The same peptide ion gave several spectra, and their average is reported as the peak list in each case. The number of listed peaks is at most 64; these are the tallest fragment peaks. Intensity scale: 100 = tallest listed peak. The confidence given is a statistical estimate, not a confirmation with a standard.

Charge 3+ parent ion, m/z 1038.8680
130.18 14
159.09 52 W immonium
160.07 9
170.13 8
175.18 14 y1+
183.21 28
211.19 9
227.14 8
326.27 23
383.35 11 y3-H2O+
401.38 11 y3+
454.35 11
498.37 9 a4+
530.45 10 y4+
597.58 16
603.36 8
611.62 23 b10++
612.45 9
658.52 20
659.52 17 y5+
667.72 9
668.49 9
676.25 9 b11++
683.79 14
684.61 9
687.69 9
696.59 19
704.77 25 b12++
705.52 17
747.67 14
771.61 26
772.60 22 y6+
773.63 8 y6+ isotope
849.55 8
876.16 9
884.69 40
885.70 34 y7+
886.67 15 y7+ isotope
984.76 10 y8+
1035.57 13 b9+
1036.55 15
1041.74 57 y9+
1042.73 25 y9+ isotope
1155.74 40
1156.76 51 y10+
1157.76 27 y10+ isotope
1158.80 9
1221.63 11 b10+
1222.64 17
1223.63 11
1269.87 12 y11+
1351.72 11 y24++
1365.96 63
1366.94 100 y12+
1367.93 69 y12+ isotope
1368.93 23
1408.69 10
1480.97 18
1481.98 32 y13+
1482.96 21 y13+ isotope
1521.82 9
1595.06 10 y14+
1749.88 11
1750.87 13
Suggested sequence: WPEIHGSNNWEGLLDPIDGVLLQ[+0.9840]ELIR (prob. 40%); else WPEIHGSNN[+0.9840]WEGLLDPIDGVLLQELIR (prob. 30%); else WPEIHGSN[+0.9840]NWEGLLDPIDGVLLQELIR (prob. 25%)

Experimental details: Sample organism: Zea mays. The method of fragmentation was HCD. Fragment tolerance: 0.5 m/z.